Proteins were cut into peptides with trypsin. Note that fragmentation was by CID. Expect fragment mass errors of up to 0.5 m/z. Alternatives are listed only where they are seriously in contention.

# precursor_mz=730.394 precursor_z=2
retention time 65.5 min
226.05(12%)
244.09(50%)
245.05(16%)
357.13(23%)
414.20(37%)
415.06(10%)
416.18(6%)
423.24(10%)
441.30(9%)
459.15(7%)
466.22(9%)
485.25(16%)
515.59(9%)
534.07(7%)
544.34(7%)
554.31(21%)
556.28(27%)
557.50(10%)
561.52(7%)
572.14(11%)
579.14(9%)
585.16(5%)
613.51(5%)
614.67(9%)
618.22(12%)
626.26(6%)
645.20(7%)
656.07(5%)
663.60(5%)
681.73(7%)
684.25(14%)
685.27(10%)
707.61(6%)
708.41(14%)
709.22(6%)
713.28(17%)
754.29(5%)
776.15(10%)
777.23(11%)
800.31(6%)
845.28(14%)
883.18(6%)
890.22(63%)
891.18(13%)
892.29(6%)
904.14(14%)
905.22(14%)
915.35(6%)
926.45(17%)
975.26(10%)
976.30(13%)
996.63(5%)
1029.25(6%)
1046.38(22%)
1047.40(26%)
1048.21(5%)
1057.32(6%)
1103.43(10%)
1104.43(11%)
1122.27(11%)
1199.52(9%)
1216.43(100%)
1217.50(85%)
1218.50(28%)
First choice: GFSLEELQAAGIPK, probability 99%
Mods: none; Formula: C66H106N16O21; Calculated monoisotopic mass: 1458.7718 Da; Intensity explained: 48%; Neutral mass: 1458.773 Da; Order not fixed by the main ion series: G1-E5, E6-L7, P13-K14
Ions assigned: 1216.43 b12 | 1217.50 b12 iso1 | 244.09 y2 | 414.20 y4 | 556.28 y6 | 357.13 y3 | 1046.38 b10 | 926.45 y9 | 485.25 y5 | 684.25 y7 | 226.05 y2-18 | 975.26 b9 | 415.06 y4 iso1 | 1103.43 b11 | 776.15 b7 | 1199.52 b12-17 | 645.20 b6-18 | 534.07 b5